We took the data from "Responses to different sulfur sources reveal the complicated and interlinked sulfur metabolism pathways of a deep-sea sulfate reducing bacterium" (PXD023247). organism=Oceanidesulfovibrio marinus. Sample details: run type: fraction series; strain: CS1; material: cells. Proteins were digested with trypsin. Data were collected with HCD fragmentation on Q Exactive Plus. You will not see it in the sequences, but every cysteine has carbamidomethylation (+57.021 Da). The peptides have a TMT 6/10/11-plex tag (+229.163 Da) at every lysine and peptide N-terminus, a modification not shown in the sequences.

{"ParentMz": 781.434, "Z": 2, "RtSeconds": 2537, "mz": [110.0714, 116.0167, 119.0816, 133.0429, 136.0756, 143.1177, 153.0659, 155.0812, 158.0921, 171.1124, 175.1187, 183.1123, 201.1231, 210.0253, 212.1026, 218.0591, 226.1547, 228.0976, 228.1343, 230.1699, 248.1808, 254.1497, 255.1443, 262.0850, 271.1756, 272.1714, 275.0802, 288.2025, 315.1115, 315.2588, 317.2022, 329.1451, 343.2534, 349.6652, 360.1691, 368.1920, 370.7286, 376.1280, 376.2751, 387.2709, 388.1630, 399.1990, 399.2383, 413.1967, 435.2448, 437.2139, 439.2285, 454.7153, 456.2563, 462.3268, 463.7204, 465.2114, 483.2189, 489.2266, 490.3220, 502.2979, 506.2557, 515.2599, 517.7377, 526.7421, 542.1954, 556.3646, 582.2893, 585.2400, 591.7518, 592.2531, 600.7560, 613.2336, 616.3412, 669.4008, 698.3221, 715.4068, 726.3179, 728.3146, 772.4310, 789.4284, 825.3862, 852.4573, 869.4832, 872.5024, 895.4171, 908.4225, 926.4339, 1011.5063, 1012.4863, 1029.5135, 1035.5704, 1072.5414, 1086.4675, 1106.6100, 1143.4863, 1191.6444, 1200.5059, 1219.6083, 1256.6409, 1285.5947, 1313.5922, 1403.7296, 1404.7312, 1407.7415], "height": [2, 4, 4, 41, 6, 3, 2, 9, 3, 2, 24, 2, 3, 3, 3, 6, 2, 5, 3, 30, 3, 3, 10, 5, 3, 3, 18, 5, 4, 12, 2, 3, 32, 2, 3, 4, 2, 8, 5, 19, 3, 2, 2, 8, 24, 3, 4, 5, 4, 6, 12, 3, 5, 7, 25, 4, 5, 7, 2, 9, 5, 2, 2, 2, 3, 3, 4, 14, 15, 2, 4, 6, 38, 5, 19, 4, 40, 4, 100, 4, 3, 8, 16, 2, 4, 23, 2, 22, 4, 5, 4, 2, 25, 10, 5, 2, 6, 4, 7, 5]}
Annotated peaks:
175.1187,y1 +R
272.1714,y2 +P
456.2563,y4 +PS
789.4284,y7 +VYA
1072.5414,y10 +PGE
1219.6083,y11 +F
343.2534,b1 +L
490.3220,b2 +F
872.5024,b6
1035.5704,b7 +Y
1106.6100,b8 +A
158.0921,y1-NH3
255.1443,y2-NH3
439.2285,y4-NH3
315.2588,a1
462.3268,a2
772.4310,precursor-H2O++
136.0756,Imm-Y
230.1699,whole tag
Suggested sequence: LFPGEVYAPSPR 99%
Bond coverage: 8 of 11 | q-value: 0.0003 | Protein's organism: Oceanidesulfovibrio marinus | Precursor neutral mass: 1560.853 Da | Stretches of unproven order: P3-E5, P9-S10